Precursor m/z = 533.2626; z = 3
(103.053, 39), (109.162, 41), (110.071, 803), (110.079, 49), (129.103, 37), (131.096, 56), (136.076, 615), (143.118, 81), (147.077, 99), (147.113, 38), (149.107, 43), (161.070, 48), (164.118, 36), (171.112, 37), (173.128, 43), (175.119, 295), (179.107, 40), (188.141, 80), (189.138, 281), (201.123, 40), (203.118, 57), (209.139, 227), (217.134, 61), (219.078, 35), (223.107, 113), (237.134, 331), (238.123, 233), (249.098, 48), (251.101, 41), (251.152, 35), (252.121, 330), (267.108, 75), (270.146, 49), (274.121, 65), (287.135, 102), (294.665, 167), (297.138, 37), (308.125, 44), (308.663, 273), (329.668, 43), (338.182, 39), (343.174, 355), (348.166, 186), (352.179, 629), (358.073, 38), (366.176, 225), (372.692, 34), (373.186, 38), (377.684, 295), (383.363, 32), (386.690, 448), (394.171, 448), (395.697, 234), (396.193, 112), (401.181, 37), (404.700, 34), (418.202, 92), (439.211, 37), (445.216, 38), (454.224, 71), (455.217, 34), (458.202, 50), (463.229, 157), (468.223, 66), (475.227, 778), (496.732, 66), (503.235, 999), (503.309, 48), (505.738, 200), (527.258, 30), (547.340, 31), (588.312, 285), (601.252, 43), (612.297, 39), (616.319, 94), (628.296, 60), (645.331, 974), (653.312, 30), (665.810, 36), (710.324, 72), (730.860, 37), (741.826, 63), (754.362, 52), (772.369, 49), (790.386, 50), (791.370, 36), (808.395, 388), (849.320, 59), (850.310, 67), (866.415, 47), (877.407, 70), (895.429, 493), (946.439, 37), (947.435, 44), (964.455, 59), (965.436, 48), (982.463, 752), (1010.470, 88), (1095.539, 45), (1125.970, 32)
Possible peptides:
1. HVEHISSYGLGNER, probability 99%
Modified residues: none
Formula: C68H104N22O23
Calculated monoisotopic mass: 1596.7645 Da
Share of listed intensity explained: 77%
Backbone bonds with an ion: 12 of 13
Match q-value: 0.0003
Source protein: glutamine synthetase (LOC112273274, A0A2K1IW52)
Neutral mass: 1596.766 Da
Residues the ladder does not order: N12-E13
Identified fragments: 175.119 = y1, 418.202 = y3, 475.227 = y4, 588.312 = y5, 645.331 = y6, 808.395 = y7, 404.700 = y7++, 895.429 = y8, 982.463 = y9, 1095.539 = y10, 730.860 = y13++, 237.134 = b2, 366.176 = b3, 503.235 = b4, 252.121 = b4++, 616.319 = b5, 308.663 = b5++, 352.179 = b6++, 790.386 = b7, 395.697 = b7++, 1010.470 = b9, 505.738 = b9++, 287.135 = y2-NH3, 401.181 = y3-NH3, 458.202 = y4-NH3, 628.296 = y6-NH3, 791.370 = y7-NH3, 396.193 = y7-NH3++, 877.407 = y8-H2O, 439.211 = y8-H2O++, 964.455 = y9-H2O, 965.436 = y9-NH3, 348.166 = b3-H2O, 343.174 = b6-H2O++, 772.369 = b7-H2O, 386.690 = b7-H2O++, 468.223 = b8-H2O++, 496.732 = b9-H2O++, 209.139 = a2, 338.182 = a3, 527.258 = precursor-H2O+++, 143.118 = internal-GL-CO, 171.112 = internal-GL, 173.128 = internal-IS-CO, 201.123 = internal-IS, 223.107 = internal-SY-CO, 249.098 = internal-EH-H2O, 251.101 = internal-SY, 251.152 = internal-HI, 267.108 = internal-EH, 308.125 = internal-SYG, 110.071 = imm H, 136.076 = imm Y

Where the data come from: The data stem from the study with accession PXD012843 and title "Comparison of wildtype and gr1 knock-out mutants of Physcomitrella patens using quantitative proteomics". The sample material stems from Physcomitrium patens. Sample details: material: protonema; treatment: high light; time: 1 h; mixed genotypes: wild type background (plastid roGFP2 sensor line) and gr1 knockout. Digestion was done with trypsin. The instrument was Q Exactive, and the fragmentation method was HCD.